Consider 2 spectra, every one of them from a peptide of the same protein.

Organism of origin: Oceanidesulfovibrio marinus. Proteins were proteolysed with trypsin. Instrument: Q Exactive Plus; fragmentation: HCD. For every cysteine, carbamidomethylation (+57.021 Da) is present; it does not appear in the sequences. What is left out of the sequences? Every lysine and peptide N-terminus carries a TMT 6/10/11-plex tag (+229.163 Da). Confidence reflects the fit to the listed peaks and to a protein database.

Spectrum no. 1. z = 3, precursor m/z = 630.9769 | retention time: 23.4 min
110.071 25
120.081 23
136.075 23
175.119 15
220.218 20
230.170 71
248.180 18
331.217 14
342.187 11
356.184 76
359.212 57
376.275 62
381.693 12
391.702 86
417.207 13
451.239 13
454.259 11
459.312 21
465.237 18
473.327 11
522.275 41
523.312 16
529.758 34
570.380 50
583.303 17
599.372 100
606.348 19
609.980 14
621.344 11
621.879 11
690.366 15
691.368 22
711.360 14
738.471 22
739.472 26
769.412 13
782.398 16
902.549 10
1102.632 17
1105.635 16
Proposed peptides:
1. SHEQAFEYM(ox)M(ox)K (99%)
Assigned peaks: 110.071: Imm-H; 120.081: Imm-F; 136.075: Imm-Y; 230.170: intact tag; 356.184: b4(2+); 376.275: y1; 391.702: b5(2+); 417.207: y4(2+); 454.259: b2; 459.312: y2-CH4SO; 465.237: b6(2+); 523.312: y2; 529.758: b7(2+); 583.303: b3; 606.348: y3-CH4SO; 711.360: b4; 769.412: y4-CH4SO; 782.398: b5

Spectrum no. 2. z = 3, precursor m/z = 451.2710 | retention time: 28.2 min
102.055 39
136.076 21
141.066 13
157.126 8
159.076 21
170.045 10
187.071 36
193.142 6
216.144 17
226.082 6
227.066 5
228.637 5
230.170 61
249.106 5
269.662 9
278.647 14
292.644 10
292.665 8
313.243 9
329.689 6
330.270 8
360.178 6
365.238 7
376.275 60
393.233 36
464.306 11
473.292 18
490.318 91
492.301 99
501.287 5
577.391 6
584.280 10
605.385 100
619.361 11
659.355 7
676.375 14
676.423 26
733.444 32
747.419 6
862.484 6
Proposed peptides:
1. YVLAGENK (99%)
Assigned peaks: 102.055: Imm-E; 136.076: Imm-Y; 159.076: GE-CO internal; 187.071: GE internal; 230.170: intact tag; 329.689: y4-H2O(2+); 365.238: a1; 376.275: y1; 393.233: b1; 464.306: a2; 473.292: y2-NH3; 490.318: y2; 492.301: b2; 577.391: a3; 605.385: b3; 619.361: y3; 659.355: y4-NH3; 676.375: y4; 676.423: b4; 733.444: b5; 747.419: y5; 862.484: b6

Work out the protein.
Enolase (eno, A0A6P1ZJP1).

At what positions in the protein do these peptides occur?
SHEQAFEYMMK (214-224), YVLAGENK (254-261).

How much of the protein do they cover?
4%, that is 19 of 436 residues.